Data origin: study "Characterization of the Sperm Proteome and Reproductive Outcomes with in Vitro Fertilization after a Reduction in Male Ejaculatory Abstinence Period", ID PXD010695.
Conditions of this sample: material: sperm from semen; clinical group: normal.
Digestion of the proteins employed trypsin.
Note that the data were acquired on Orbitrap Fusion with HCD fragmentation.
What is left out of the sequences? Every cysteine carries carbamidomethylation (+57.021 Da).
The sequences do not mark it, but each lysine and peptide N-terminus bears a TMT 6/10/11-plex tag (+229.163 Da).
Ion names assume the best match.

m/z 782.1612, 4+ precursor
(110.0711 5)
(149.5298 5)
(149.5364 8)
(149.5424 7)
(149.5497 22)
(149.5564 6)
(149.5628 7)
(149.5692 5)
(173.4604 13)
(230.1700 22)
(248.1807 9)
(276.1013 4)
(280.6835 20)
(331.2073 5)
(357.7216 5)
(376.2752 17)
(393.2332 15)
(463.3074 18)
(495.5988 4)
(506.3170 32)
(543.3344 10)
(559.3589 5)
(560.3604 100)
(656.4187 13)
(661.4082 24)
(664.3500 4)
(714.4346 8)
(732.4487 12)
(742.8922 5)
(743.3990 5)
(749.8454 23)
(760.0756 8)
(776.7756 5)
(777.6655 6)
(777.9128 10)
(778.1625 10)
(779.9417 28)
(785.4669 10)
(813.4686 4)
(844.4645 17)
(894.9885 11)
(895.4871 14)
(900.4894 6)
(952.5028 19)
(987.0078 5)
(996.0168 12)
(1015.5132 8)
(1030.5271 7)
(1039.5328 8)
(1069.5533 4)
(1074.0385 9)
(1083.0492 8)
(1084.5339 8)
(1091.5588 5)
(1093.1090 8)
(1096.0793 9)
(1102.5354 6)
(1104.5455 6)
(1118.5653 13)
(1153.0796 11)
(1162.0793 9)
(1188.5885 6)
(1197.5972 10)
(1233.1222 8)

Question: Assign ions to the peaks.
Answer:
  376.2752 y1 +K
  463.3074 y2 +S
  560.3604 y3 +P
  280.6835 y3²⁺
  661.4082 y4 +T
  331.2073 y4²⁺
  732.4487 y5 +A
  543.3344 b3 +LEA
  656.4187 b4 +I
  785.4669 b5 +E
  900.4894 b6 +D
  1015.5132 b7 +D
  1102.5354 b8 +S
  779.9417 b10²⁺ +VK
  844.4645 b11²⁺ +E
  894.9885 b12²⁺ +T
  952.5028 b13²⁺ +D
  996.0168 b14²⁺ +S
  1039.5328 b15²⁺ +S
  1083.0492 b16²⁺ +S
  1118.5653 b17²⁺ +A
  1162.0793 b18²⁺ +S
  1197.5972 b19²⁺ +A
  1233.1222 b20²⁺ +A
  714.4346 y5-H2O
  357.7216 y5-H2O²⁺
  1084.5339 b8-H2O
  987.0078 b14-H2O²⁺
  1030.5271 b15-H2O²⁺
  1074.0385 b16-H2O²⁺
  1153.0796 b18-H2O²⁺
  1188.5885 b19-H2O²⁺
  777.6655 parent-H2O⁴⁺
  777.9128 parent-NH3⁴⁺
  230.1700 intact tag
  778.1625 parent-NH3⁴⁺ M+1
  895.4871 b12²⁺ M+1

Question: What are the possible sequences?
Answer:
#1 LEAIEDDSVKETDSSSASAATPSK (99%)

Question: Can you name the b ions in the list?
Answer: b3, b4, b5, b6, b7, b8, b10, b11, b12, b13, b14, b15, b16, b17, b18, b19 and b20.

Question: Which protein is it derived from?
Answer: Ubiquitin carboxyl-terminal hydrolase 14 (USP14, P54578), residues 215 to 238.

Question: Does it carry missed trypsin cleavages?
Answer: Count: 1. Location: after K10.

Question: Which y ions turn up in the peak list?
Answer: y1, y2, y3, y4 and y5.